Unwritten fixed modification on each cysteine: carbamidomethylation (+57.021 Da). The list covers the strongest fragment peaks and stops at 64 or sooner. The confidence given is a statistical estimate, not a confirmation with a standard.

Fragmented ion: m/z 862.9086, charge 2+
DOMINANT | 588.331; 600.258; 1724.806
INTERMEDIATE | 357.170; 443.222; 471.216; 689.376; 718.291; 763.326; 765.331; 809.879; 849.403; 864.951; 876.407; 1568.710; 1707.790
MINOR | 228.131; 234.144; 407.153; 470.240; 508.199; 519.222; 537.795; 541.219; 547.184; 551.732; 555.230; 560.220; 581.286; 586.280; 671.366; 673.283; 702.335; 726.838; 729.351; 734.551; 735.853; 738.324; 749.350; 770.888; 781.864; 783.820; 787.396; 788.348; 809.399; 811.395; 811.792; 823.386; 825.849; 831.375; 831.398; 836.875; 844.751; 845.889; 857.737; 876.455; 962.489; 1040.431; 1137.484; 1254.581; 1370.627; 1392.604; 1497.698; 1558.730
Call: [Carbamyl]-IAENEYLCTPTGVSK
Probability correct: 90%
Could also be: n/a
Formula: C73H117N19O27S
Monoisotopic mass: 1723.8087 Da
Error: -3.5 ppm
Cleavages seen: 11 of 14
Precursor neutral mass: 1723.803 Da
Order not fixed by the main ion series: P10-G12, S14-K15
Peak labels:
228.131: b2
234.144: y2
357.170: b3
407.153: internal NEY
443.222: a4
471.216: b4
588.331: y6
600.258: b5
671.366: y7-H2O
689.376: y7
749.350: y13 2+
763.326: b6
831.398: y8-H2O
849.403: y8
876.407: b7
962.489: y9
1137.484: b9
1254.581: y11
1392.604: b12
1497.698: y13
1568.710: y14
1724.806: p

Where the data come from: Digestion protease: trypsin.